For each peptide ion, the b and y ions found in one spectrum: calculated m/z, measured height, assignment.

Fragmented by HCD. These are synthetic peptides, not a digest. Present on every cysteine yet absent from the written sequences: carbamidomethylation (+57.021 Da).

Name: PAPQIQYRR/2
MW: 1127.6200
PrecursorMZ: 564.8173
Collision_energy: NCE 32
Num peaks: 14
169.0972 10 b2
175.1190 14 y1
394.2085 2 b4
432.2459 2 y6²⁺
480.7723 100 y7²⁺
494.2834 1 y3
507.2926 2 b5
516.2909 20 y8²⁺
622.3420 3 y4
735.4260 2 y5
863.4846 2 y6
954.5156 6 b8
960.5374 8 y7
1031.5745 1 y8

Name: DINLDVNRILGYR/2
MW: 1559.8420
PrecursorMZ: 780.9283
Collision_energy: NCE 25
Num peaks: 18
175.1190 13 y1
229.1183 2 b2
343.1612 9 b3
395.2037 5 y3
495.7958 61 y8²⁺
508.2878 1 y4
553.3093 2 y9²⁺
571.2722 2 b5
609.8513 2 y10²⁺
621.3719 2 y5
666.8727 4 y11²⁺
670.3406 2 b6
723.4148 100 y12²⁺
784.3835 1 b7
940.4847 4 b8
1053.5687 4 b9
1166.6528 4 b10
1386.7375 7 b12

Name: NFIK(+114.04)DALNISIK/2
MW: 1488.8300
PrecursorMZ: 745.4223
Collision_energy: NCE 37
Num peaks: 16
147.1128 40 y1
260.1969 17 y2
262.1186 100 b2
347.2289 58 y3
375.2027 41 b3
460.3130 23 y4
558.3246 17 y9²⁺
574.3559 41 y5
614.8666 17 y10²⁺
687.4399 30 y6
758.4771 49 y7
873.5040 100 y8
916.4887 6 b7
1030.5316 4 b8
1115.6418 69 y9
1228.7260 22 y10

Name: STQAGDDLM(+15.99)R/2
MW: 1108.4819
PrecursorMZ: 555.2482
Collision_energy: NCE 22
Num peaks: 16
175.1190 5 y1
189.0870 19 b2
317.1456 25 b3
322.1544 5 y2
361.6605 2 y6²⁺
388.1827 39 b4
435.2384 5 y3
445.2041 4 b5
461.2084 100 y8²⁺
511.7322 12 y9²⁺
550.2654 11 y4
560.2311 4 b6
665.2923 12 y5
722.3138 84 y6
793.3509 81 y7
921.4095 25 y8

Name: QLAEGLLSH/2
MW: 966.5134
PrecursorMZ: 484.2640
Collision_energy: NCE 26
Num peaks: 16
156.0768 76 y1
242.1499 26 b2
243.1088 43 y2
313.1870 8 b3
328.1741 1 y6²⁺
356.1928 36 y3
363.6927 16 y7²⁺
420.2347 3 y8²⁺
442.2296 2 b4
469.2769 11 y4
526.2984 100 y5
612.3351 2 b6
655.3409 45 y6
726.3781 99 y7
812.4512 2 b8
839.4622 11 y8

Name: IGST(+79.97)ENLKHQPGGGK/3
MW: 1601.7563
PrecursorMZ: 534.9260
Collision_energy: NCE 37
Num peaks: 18
147.1128 18 y1
171.1128 41 b2
204.1343 9 y2
258.1448 4 b3
261.1557 12 y3
318.1772 15 y4
340.6774 10 y7²⁺
404.7249 3 y8²⁺
415.2299 100 y5
518.2883 10 y10²⁺
543.2885 10 y6
582.8096 16 y11²⁺
680.3475 31 y7
745.3434 4 y14²⁺
808.4424 15 y8
921.5265 7 y9
1035.5695 5 y10
1164.6119 6 y11

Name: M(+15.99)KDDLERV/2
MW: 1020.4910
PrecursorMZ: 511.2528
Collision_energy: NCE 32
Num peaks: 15
118.0863 2 y1
274.1874 10 y2
276.1376 9 b2
310.1414 2 b5²⁺
391.1646 6 b3
403.2299 10 y3
437.7351 10 y7²⁺
452.7133 4 b7²⁺
506.1915 4 b4
516.3140 24 y4
619.2756 2 b5
631.3409 34 y5
746.3679 100 y6
748.3182 1 b6
874.4629 15 y7